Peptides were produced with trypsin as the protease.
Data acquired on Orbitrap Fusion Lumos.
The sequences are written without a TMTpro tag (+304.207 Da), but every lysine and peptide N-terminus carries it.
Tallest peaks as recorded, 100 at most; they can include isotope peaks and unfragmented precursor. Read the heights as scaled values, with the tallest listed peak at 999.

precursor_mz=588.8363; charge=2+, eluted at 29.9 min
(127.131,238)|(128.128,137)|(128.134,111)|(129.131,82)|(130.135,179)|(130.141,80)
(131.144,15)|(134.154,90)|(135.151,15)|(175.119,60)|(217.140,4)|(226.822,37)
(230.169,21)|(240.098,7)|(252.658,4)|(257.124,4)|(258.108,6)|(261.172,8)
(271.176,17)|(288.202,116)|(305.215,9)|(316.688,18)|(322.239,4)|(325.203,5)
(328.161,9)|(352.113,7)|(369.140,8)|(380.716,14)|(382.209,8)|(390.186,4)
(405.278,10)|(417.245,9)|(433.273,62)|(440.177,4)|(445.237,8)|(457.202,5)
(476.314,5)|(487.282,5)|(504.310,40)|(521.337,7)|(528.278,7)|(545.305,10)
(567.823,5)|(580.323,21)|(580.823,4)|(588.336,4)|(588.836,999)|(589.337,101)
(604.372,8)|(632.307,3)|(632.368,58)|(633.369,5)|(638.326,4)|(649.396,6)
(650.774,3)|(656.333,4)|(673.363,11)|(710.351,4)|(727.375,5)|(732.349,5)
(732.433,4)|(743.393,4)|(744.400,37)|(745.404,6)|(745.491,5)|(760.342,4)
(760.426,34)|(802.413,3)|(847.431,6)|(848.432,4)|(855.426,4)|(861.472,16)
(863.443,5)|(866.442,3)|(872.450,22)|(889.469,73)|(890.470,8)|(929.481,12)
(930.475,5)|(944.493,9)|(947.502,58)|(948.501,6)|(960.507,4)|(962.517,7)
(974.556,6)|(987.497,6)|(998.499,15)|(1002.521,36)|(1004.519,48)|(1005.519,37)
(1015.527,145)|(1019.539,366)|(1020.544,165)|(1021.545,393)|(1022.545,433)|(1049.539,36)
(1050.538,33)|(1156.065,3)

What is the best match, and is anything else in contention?
QAQQELR, 0.99

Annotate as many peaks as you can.
precursor^2+ at 588.836 | reporter ion at 127.131 | reporter ion at 130.135 | reporter ion at 128.128 | y2 at 288.202 | reporter ion at 128.134 | precursor^2+ isotope at 589.337 | reporter ion at 134.154 | reporter ion at 129.131 | reporter ion at 130.141 | b5 at 889.469 | b1 at 433.273 | y1 at 175.119 | b3 at 632.368 | b2 at 504.310 | y6 at 744.400 | b4 at 760.426 | b5-17 at 872.450 | precursor-17^2+ at 580.323 | y2-17 at 271.176 | a5 at 861.472 | reporter ion at 131.144 | reporter ion at 135.151 | y5 at 673.363 | y4 at 545.305 | a1 at 405.278 | tag ion at 305.215 | internal AQQ at 328.161 | y3 at 417.245 | b5 isotope at 890.470 | a3 at 604.372 | y4-17 at 528.278 | y6 isotope at 745.404 | b3 isotope at 633.369 | y6-17 at 727.375 | internal AQQE at 457.202 | a2 at 476.314 | b2-17 at 487.282 | y5-17 at 656.333 | b4-17 at 743.393 | a4 at 732.433 | precursor-17^2+ isotope at 580.823

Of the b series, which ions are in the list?
b1, b2, b3, b4 and b5.

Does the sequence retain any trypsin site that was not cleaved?
Count: 0.

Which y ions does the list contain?
y1, y2, y3, y4, y5 and y6.